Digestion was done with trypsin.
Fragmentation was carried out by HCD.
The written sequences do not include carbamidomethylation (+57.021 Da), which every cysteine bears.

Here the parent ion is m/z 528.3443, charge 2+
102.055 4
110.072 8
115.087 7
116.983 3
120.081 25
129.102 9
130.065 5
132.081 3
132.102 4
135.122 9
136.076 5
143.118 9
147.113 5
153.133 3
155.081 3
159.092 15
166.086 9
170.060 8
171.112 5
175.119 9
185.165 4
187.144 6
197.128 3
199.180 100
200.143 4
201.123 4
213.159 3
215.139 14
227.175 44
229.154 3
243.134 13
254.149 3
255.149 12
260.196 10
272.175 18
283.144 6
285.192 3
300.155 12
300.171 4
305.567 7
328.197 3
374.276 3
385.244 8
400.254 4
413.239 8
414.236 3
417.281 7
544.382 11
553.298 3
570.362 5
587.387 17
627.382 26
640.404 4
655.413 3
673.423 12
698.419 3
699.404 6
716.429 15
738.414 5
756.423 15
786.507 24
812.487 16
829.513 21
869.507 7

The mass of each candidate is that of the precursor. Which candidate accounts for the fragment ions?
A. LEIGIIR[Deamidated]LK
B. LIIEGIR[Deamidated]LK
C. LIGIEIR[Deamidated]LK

B = LIIEGIR[Deamidated]LK.

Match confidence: 90%
Ions assigned: y1 = 147.113, y2 = 260.196, y3 = 417.281, y5 = 587.387, y6 = 716.429, y7 = 829.513, b2 = 227.175, y1-H2O = 129.102, y3-NH3 = 400.254, y5-NH3 = 570.362, y6-H2O = 698.419, y6-NH3 = 699.404, y7-NH3 = 812.487, a2 = 199.180, int(IEG) = 300.155, int(GIR[Deamidated]) = 328.197, int(IIEG) = 413.239, immonium E = 102.055